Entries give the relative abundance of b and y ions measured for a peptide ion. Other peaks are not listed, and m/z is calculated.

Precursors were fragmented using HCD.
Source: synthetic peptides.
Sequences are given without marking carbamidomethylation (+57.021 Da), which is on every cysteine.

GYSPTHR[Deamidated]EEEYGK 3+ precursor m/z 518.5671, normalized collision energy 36
<peaks>
(147.113, 47) "y1"
(204.134, 100) "y2"
(221.092, 80) "b2"
(308.124, 15) "b3"
(367.198, 83) "y3"
(496.240, 25) "y4"
(524.738, 22) "y8^2+"
(575.262, 9) "y9^2+"
(623.789, 20) "y10^2+"
(625.283, 30) "y5"
(667.305, 21) "y11^2+"
(754.325, 77) "y6"
(911.411, 10) "y7"
(1048.469, 4) "y8"
(1149.517, 3) "y9"
</peaks>

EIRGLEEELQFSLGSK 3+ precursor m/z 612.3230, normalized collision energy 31
<peaks>
(147.113, 6) "y1"
(234.145, 8) "y2"
(243.134, 4) "b2"
(291.166, 25) "y3"
(319.679, 2) "y6^2+"
(383.708, 3) "y7^2+"
(399.235, 3) "b3"
(404.250, 17) "y4"
(414.217, 5) "b7^2+"
(440.250, 2) "y8^2+"
(456.257, 4) "b4"
(478.738, 11) "b8^2+"
(491.282, 39) "y5"
(535.280, 2) "b9^2+"
(569.341, 11) "b5"
(599.309, 2) "b10^2+"
(638.351, 93) "y6"
(698.383, 27) "b6"
(766.409, 58) "y7"
(796.918, 2) "y14^2+"
(827.426, 41) "b7"
(879.493, 22) "y8"
(956.468, 100) "b8"
(1008.536, 7) "y9"
(1069.552, 17) "b9"
(1137.579, 1) "y10"
(1197.611, 5) "b10"
</peaks>

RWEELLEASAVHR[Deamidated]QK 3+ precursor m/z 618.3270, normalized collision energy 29
<peaks>
(147.113, 15) "y1"
(275.171, 17) "y2"
(334.696, 4) "y5^2+"
(357.682, 6) "b5^2+"
(370.214, 7) "y6^2+"
(413.730, 6) "y7^2+"
(414.224, 22) "b6^2+"
(432.257, 6) "y3"
(449.249, 8) "y8^2+"
(472.230, 4) "b3"
(478.745, 25) "b7^2+"
(513.770, 5) "y9^2+"
(514.264, 14) "b8^2+"
(569.315, 40) "y4"
(601.273, 31) "b4"
(668.384, 15) "y5"
(711.362, 16) "b12^2+"
(714.357, 100) "b5"
(739.421, 17) "y6"
(789.905, 4) "b13^2+"
(826.453, 23) "y7"
(827.441, 69) "b6"
(853.934, 6) "b14^2+"
(897.490, 20) "y8"
(956.484, 55) "b7"
(1026.533, 8) "y9"
(1027.521, 22) "b8"
(1114.553, 14) "b9"
(1185.590, 14) "b10"
(1284.658, 8) "b11"
</peaks>

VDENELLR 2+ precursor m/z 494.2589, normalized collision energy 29
<peaks>
(175.119, 18) "y1"
(215.103, 44) "b2"
(288.203, 18) "y2"
(344.145, 6) "b3"
(401.287, 17) "y3"
(530.330, 19) "y4"
(644.373, 42) "y5"
(773.415, 77) "y6"
(888.442, 100) "y7"
</peaks>

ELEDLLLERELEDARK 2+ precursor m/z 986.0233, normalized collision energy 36
<peaks>
(147.113, 5) "y1"
(243.134, 10) "b2"
(303.214, 2) "y2"
(372.177, 1) "b3"
(374.251, 100) "y3"
(487.203, 8) "b4"
(489.278, 10) "y4"
(508.778, 5) "y8^2+"
(600.288, 8) "b5"
(713.372, 4) "b6"
(731.405, 5) "y6"
(742.925, 31) "y12^2+"
(800.439, 6) "y13^2+"
(860.447, 5) "y7"
(912.971, 21) "b15^2+"
(921.502, 2) "y15^2+"
(1111.599, 14) "b9"
(1482.769, 4) "b12"
(1597.796, 29) "b13"
(1668.833, 1) "b14"
</peaks>

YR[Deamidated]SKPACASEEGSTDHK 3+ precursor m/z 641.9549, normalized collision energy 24
<peaks>
(284.172, 18) "y2"
(321.156, 19) "b2"
(387.175, 6) "y7^2+"
(432.705, 4) "b7^2+"
(468.224, 13) "b8^2+"
(495.212, 4) "y9^2+"
(576.261, 6) "b10^2+"
(587.278, 4) "y5"
(640.782, 14) "b11^2+"
(644.300, 29) "y6"
(694.791, 14) "y13^2+"
(758.838, 5) "y14^2+"
(773.342, 18) "y7"
(802.354, 100) "y15^2+"
(820.846, 5) "b15^2+"
(880.897, 5) "y16^2+"
(902.385, 15) "y8"
(935.440, 4) "b8"
(989.417, 15) "y9"
</peaks>

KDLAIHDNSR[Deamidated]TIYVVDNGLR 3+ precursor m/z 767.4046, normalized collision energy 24
<peaks>
(175.119, 3) "y1"
(244.129, 2) "b2"
(288.203, 1) "y2"
(345.224, 4) "y3"
(357.213, 2) "b3"
(428.250, 2) "b4"
(454.235, 2) "b8^2+"
(459.267, 13) "y4"
(468.251, 11) "y8^2+"
(524.793, 5) "y9^2+"
(541.334, 12) "b5"
(574.294, 28) "y5"
(575.317, 8) "y10^2+"
(576.294, 16) "b10^2+"
(626.818, 36) "b11^2+"
(653.859, 2) "y11^2+"
(673.363, 63) "y6"
(678.393, 5) "b6"
(683.360, 66) "b12^2+"
(764.891, 44) "b13^2+"
(772.431, 61) "y7"
(793.420, 8) "b7"
(814.426, 33) "b14^2+"
(863.960, 13) "b15^2+"
(880.440, 14) "y15^2+"
(921.473, 5) "b16^2+"
(935.495, 100) "y8"
(936.982, 3) "y16^2+"
(1048.579, 20) "y9"
(1086.556, 7) "y19^2+"
(1149.626, 28) "y10"
(1151.580, 6) "b10"
(1365.712, 2) "b12"
</peaks>

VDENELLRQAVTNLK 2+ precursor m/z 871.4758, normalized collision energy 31
<peaks>
(147.113, 30) "y1"
(215.103, 9) "b2"
(260.197, 31) "y2"
(344.145, 6) "b3"
(374.240, 26) "y3"
(458.188, 3) "b4"
(475.287, 57) "y4"
(549.283, 12) "b9^2+"
(574.356, 12) "y5"
(578.364, 7) "y10^2+"
(584.801, 27) "b10^2+"
(587.231, 12) "b5"
(634.336, 9) "b11^2+"
(645.393, 5) "y6"
(684.859, 12) "b12^2+"
(699.907, 26) "y12^2+"
(741.881, 7) "b13^2+"
(764.428, 100) "y13^2+"
(773.452, 6) "y7"
(798.423, 26) "b14^2+"
(821.942, 12) "y14^2+"
(929.553, 14) "y8"
(969.500, 19) "b8"
(1042.637, 11) "y9"
(1097.559, 10) "b9"
(1155.721, 10) "y10"
(1168.596, 33) "b10"
(1267.664, 59) "b11"
(1284.763, 5) "y11"
(1368.712, 19) "b12"
(1482.755, 33) "b13"
(1595.839, 21) "b14"
</peaks>

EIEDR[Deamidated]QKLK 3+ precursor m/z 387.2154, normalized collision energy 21
<peaks>
(147.113, 7) "y1"
(194.650, 1) "y3^2+"
(243.134, 2) "b2"
(258.679, 2) "y4^2+"
(260.197, 4) "y2"
(337.221, 10) "y5^2+"
(388.292, 2) "y3"
(394.735, 56) "y6^2+"
(459.256, 100) "y7^2+"
(515.798, 5) "y8^2+"
(516.350, 5) "y4"
</peaks>

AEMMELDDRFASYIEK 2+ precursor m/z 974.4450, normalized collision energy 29
<peaks>
(147.113, 74) "y1"
(201.087, 57) "b2"
(276.155, 100) "y2"
(332.127, 54) "b3"
(389.239, 50) "y3"
(592.211, 13) "b5"
(639.335, 15) "y5"
(874.405, 44) "y14^2+"
(1013.541, 43) "y8"
(1128.568, 23) "y9"
(1243.595, 17) "y10"
(1309.555, 14) "b11"
(1356.679, 19) "y11"
(1396.587, 20) "b12"
(1559.651, 79) "b13"
(1672.734, 45) "b14"
</peaks>

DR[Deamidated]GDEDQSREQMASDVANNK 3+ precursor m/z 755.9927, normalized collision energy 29
<peaks>
(261.156, 7) "y2"
(273.119, 14) "b2"
(330.141, 2) "b3"
(375.199, 5) "y3"
(446.236, 11) "y4"
(545.304, 9) "y5"
(595.239, 3) "b10^2+"
(659.269, 3) "b11^2+"
(660.331, 7) "y6"
(681.825, 8) "y12^2+"
(725.341, 12) "y13^2+"
(747.363, 21) "y7"
(789.370, 14) "y14^2+"
(818.400, 19) "y8"
(846.884, 20) "y15^2+"
(911.405, 26) "y16^2+"
(949.441, 10) "y9"
(968.919, 10) "y17^2+"
(997.429, 100) "y18^2+"
</peaks>

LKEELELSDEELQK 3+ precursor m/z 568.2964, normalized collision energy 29
<peaks>
(147.113, 12) "y1"
(242.186, 3) "b2"
(275.171, 11) "y2"
(307.181, 3) "b5^2+"
(371.703, 13) "b6^2+"
(388.255, 4) "y3"
(424.703, 12) "y7^2+"
(428.245, 4) "b7^2+"
(471.761, 3) "b8^2+"
(481.245, 10) "y8^2+"
(500.271, 9) "b4"
(517.298, 16) "y4"
(613.356, 17) "b5"
(646.341, 25) "y5"
(742.398, 74) "b6"
(761.368, 55) "y6"
(795.399, 19) "y13^2+"
(848.400, 100) "y7"
(855.482, 13) "b7"
(961.484, 25) "y8"
</peaks>